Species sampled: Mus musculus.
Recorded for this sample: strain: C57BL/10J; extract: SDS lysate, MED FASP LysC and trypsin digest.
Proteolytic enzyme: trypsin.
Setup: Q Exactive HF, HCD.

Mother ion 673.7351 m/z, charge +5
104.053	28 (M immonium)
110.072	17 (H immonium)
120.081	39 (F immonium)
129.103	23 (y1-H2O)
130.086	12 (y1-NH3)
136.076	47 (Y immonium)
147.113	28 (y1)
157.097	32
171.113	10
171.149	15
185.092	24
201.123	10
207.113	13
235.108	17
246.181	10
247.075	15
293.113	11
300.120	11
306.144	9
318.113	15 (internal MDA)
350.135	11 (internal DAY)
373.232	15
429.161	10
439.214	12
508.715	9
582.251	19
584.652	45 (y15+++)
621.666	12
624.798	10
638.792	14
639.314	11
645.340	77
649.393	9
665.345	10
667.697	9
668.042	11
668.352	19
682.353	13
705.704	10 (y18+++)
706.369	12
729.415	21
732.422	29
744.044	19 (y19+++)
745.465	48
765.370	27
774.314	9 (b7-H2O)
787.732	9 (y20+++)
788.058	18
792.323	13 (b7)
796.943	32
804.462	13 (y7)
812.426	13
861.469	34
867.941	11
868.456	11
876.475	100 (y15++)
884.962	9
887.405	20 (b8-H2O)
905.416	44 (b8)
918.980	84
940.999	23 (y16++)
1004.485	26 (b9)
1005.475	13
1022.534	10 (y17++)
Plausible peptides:
- FFDHSGTLVMDAYEPEISRLHDSLATERK, 90%
Modified residues: none
Chemical formula: C148H226N40O48S
Calculated mass: 3363.6194 Da
Error: +5.9 ppm
Intensity explained: 41%
Backbone bonds with an ion: 10 of 28
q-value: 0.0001
Measured neutral mass: 3363.639 Da
Order not fixed by the main ion series: F1-T7, P15-D22, S23-R28